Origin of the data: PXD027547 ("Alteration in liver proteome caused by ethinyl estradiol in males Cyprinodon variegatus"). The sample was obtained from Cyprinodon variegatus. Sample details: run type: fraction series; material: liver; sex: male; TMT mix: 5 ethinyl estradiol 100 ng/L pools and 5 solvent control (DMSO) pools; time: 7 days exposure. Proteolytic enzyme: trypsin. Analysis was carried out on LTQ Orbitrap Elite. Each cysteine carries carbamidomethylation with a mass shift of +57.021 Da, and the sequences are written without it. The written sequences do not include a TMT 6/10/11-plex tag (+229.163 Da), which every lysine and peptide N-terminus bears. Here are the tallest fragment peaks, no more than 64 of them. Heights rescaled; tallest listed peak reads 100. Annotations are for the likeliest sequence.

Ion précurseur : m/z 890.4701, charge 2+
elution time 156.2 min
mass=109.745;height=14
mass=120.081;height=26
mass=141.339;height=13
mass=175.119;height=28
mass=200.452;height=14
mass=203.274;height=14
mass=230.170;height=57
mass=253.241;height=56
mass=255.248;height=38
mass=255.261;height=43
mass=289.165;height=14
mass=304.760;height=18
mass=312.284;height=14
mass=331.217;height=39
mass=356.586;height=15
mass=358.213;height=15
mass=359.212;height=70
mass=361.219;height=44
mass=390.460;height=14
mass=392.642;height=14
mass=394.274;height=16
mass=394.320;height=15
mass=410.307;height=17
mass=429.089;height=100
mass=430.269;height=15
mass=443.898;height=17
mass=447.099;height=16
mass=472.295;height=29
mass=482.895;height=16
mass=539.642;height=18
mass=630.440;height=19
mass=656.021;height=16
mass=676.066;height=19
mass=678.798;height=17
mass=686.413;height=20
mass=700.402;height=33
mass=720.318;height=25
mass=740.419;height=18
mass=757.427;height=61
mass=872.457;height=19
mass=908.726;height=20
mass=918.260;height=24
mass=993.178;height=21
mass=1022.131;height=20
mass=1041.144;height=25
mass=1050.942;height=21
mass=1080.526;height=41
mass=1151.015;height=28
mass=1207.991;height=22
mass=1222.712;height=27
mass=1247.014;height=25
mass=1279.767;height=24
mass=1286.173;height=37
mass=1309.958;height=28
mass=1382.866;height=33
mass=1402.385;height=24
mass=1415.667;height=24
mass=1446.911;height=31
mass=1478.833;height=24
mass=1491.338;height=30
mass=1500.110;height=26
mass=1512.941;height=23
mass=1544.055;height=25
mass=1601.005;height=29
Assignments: 120.081 imm(F), 175.119 y(1), 230.170 cleaved tag, 331.217 a(1), 359.212 b(1), 361.219 y(3), 472.295 b(2), 700.402 b(4), 757.427 b(5), 1080.526 y(10)
Interpretation: ELIDGITGFEDSVR
Match probability: 0.90
Runners-up: none close
Molecular formula: C75[13C]4H127N18[15N]O27; Theoretical neutral mass: 1778.9253 Da; Bond coverage: 6 of 13; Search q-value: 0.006; Neutral mass: 1778.926 Da